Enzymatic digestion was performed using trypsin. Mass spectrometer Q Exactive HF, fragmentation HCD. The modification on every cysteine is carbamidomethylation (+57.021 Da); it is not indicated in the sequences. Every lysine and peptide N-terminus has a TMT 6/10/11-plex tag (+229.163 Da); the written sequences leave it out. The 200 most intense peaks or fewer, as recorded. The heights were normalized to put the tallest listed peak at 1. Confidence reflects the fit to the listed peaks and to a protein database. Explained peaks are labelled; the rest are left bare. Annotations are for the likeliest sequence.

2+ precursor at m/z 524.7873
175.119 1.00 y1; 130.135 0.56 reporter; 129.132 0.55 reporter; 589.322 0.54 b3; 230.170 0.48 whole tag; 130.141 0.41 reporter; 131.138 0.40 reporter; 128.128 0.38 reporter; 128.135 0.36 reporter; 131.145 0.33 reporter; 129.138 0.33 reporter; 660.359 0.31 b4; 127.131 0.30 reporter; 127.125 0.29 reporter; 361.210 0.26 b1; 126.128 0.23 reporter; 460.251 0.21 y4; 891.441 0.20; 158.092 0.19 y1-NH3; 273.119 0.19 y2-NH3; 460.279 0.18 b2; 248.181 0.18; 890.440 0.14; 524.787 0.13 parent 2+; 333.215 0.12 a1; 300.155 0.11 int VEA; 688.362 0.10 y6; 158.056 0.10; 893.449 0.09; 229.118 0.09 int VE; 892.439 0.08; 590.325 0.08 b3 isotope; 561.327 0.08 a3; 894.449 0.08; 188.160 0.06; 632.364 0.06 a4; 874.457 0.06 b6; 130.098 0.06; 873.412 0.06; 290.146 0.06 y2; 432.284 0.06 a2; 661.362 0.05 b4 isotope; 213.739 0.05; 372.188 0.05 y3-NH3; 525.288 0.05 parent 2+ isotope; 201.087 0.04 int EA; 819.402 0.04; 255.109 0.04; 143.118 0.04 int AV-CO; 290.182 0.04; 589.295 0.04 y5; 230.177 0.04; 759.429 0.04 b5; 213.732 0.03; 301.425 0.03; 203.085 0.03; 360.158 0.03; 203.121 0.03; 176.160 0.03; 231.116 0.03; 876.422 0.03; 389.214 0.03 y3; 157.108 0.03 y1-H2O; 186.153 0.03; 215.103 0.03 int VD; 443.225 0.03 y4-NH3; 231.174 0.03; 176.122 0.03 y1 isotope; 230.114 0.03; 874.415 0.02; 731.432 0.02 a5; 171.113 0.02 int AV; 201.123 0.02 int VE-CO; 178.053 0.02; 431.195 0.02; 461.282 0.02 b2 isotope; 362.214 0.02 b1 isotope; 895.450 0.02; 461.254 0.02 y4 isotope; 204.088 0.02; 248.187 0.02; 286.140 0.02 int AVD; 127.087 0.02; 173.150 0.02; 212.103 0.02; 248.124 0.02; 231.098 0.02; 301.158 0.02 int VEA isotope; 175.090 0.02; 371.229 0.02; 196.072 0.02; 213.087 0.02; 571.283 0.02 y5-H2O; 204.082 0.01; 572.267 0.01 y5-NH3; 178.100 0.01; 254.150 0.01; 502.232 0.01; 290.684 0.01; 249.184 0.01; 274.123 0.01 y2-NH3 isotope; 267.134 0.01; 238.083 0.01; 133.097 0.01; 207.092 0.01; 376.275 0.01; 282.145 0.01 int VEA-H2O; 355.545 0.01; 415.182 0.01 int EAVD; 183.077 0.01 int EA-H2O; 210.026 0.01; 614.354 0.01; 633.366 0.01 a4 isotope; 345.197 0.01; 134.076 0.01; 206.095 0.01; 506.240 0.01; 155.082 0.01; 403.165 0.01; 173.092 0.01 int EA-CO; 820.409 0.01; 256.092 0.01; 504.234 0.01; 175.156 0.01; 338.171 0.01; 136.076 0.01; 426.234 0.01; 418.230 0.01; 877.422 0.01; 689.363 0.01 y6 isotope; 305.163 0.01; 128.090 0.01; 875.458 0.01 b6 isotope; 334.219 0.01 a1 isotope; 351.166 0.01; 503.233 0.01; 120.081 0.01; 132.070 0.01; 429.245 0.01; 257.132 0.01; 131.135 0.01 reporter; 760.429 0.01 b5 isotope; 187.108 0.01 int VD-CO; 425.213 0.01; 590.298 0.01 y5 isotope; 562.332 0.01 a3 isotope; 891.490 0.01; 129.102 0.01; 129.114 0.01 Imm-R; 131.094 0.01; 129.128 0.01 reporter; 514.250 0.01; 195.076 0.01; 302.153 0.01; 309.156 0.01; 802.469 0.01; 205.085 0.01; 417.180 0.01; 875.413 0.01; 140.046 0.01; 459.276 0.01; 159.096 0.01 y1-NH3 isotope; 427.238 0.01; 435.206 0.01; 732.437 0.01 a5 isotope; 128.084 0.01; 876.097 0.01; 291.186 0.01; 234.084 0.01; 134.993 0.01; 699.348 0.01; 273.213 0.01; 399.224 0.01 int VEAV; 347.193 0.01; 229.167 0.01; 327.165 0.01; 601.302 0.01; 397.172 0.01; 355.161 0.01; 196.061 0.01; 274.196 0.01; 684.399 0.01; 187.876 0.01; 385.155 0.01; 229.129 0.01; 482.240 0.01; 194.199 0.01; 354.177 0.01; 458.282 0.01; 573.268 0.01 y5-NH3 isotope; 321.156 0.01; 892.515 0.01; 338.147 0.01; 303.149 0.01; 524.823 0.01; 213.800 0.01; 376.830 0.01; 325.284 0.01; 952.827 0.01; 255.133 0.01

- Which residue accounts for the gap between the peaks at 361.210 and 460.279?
  A residue mass of 99.068, that of valine (V), matches the observed gap of 99.069.

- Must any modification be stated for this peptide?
  No, there is none to report.

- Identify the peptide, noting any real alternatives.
  MVEAVDR
Certainty: firm